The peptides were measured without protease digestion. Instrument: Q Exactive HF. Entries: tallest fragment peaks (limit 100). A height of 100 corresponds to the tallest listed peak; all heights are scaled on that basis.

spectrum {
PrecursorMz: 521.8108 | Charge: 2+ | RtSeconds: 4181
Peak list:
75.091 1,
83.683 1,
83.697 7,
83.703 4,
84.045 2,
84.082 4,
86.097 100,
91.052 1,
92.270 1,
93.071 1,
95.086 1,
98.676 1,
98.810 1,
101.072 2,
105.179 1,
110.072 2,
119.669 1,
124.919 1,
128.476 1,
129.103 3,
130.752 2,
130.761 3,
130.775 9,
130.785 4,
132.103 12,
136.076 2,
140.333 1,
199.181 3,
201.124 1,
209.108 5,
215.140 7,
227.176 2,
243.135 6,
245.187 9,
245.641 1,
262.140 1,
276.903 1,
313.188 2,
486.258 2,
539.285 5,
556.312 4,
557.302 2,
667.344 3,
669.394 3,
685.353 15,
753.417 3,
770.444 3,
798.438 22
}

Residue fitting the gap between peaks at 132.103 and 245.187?
Here the gap is 113.084, a match for leucine or isoleucine (L/I) with its residue mass of 113.084.

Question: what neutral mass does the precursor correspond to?
Multiplying (m/z − 1.00728) by 2 gives a neutral mass of 1041.607 Da.

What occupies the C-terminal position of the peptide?
Leucine or isoleucine (L/I).

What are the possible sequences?
IEDKAQILL (98%)

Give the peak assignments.
| m/z | ion |
|---|---|
| 84.045 | immonium E-H2O |
| 84.082 | immonium K-NH3 |
| 86.097 | immonium L/I |
| 101.072 | immonium Q |
| 132.103 | y1 |
| 215.140 | a2 |
| 227.176 | y2-H2O |
| 243.135 | b2 |
| 245.187 | y2 |
| 313.188 | AQI internal |
| 486.258 | b4 |
| 539.285 | b5-H2O |
| 667.344 | b6-H2O |
| 685.353 | b6 |
| 770.444 | a7 |
| 798.438 | b7 |

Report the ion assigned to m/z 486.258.
The annotation at m/z 486.258 is b4, which stands for the first 4 residues (IEDK), charge 1+.

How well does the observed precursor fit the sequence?
Referenced to the computed m/z of 521.8108, the error is 0.0 ppm.

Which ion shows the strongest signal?
m/z 86.097 is identified as immonium L/I, representing the immonium ion of leucine or isoleucine.